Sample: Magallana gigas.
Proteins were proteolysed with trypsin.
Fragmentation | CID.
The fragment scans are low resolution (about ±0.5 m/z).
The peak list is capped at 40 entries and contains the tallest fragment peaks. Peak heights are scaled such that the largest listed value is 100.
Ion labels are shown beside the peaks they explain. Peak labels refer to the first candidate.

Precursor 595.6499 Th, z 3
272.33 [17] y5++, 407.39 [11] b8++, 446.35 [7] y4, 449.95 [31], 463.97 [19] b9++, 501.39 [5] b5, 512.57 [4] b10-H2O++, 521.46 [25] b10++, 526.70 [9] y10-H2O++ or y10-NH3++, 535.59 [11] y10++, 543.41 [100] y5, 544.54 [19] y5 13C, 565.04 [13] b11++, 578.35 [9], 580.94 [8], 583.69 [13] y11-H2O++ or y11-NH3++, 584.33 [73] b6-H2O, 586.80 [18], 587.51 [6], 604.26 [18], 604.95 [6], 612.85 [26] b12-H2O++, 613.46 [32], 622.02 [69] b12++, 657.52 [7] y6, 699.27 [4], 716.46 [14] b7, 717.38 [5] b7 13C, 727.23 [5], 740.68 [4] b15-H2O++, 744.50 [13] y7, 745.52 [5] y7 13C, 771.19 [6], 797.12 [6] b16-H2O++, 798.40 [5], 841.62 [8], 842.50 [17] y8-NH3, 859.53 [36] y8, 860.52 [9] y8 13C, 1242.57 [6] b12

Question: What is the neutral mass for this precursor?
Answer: 1783.928 Da, the result of (m/z minus 1.00728) times 3.

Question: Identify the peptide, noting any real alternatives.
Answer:
* KMLGATNPLDSNPGTIR, probability 99%

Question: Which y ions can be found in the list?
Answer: y4, y5, y6, y7, y8 and y10.